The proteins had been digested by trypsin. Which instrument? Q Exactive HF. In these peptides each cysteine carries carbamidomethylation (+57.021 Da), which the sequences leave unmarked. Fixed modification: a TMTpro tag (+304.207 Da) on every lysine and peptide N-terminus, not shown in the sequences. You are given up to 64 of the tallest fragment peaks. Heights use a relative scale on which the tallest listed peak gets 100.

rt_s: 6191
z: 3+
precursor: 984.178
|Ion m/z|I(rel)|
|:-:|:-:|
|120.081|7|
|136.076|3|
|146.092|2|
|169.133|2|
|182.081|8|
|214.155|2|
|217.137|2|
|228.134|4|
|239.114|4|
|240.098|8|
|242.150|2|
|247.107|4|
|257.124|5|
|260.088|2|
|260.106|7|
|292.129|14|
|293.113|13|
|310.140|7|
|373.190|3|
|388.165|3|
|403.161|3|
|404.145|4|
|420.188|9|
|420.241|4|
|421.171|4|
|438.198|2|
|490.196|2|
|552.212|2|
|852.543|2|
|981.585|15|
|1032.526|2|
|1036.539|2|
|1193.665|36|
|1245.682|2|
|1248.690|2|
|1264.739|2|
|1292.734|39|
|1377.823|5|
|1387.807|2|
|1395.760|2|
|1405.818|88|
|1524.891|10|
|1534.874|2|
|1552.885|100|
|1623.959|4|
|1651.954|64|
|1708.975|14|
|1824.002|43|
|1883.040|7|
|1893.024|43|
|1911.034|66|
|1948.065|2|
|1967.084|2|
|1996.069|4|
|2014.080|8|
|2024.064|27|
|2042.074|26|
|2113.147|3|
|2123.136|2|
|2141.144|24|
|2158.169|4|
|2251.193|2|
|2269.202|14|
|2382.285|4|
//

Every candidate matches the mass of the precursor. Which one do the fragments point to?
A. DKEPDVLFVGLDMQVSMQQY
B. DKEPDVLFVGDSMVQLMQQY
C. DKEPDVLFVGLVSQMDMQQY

Choose B, DKEPDVLFVGDSMVQLMQQY. Matching b and y ions: 13 for A, 18 for B and 13 for C.

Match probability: 99%
Explained peaks:
| m/z | ion |
|---|---|
| 120.081 | Imm-F |
| 136.076 | Imm-Y |
| 182.081 | y1 |
| 214.155 | internal QL-CO |
| 228.134 | internal VQ |
| 242.150 | internal QL |
| 257.124 | internal QQ |
| 260.088 | internal GDS |
| 260.106 | internal MQ |
| 292.129 | y2-H2O |
| 293.113 | y2-NH3 |
| 310.140 | y2 |
| 373.190 | internal QLM |
| 388.165 | internal MQQ |
| 420.188 | y3-H2O |
| 420.241 | b1 |
| 421.171 | y3-NH3 |
| 438.198 | y3 |
| 552.212 | y4-NH3 |
| 852.543 | b2 |
| 981.585 | b3 |
| 1193.665 | b5 |
| 1264.739 | a6 |
| 1292.734 | b6 |
| 1377.823 | a7 |
| 1387.807 | b7-H2O |
| 1405.818 | b7 |
| 1524.891 | a8 |
| 1534.874 | b8-H2O |
| 1552.885 | b8 |
| 1623.959 | a9 |
| 1651.954 | b9 |
| 1708.975 | b10 |
| 1824.002 | b11 |
| 1883.040 | a12 |
| 1893.024 | b12-H2O |
| 1911.034 | b12 |
| 2014.080 | a13 |
| 2024.064 | b13-H2O |
| 2042.074 | b13 |
| 2113.147 | a14 |
| 2123.136 | b14-H2O |
| 2141.144 | b14 |
| 2251.193 | b15-H2O |
| 2269.202 | b15 |
| 2382.285 | b16 |